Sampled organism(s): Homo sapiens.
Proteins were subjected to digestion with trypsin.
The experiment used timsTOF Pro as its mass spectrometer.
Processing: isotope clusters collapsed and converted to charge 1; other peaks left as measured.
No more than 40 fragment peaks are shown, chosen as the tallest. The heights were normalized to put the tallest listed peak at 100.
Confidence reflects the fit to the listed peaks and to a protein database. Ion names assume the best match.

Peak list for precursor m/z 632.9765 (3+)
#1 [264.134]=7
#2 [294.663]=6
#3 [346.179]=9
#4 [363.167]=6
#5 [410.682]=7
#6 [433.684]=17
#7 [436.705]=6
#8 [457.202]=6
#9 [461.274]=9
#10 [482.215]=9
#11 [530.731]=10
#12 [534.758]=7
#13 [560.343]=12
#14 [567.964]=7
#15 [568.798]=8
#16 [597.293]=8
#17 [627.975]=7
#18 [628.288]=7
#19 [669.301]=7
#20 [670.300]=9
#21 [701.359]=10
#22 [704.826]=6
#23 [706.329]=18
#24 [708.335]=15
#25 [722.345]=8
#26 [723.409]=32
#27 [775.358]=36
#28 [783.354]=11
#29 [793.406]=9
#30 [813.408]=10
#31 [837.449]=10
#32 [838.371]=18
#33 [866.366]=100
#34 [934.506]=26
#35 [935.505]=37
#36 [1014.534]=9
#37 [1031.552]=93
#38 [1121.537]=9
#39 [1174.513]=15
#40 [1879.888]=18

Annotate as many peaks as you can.
461.274 y4, 560.343 y5 +V, 723.409 y6 +Y, 837.449 y7 +N, 934.506 y8 +P, 1031.552 y9 +P, 706.329 b5, 866.366 b6 +C[Carbamidomethyl], 433.684 b6^2+, 482.215 b7^2+ +P, 530.731 b8^2+ +P, 1174.513 b9 +N, 669.301 b10^2+ +Y, 1014.534 y9-NH3, 838.371 a6

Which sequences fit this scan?
C[Carbamidomethyl]LRFEC[Carbamidomethyl]PPNYVQVSK - near certain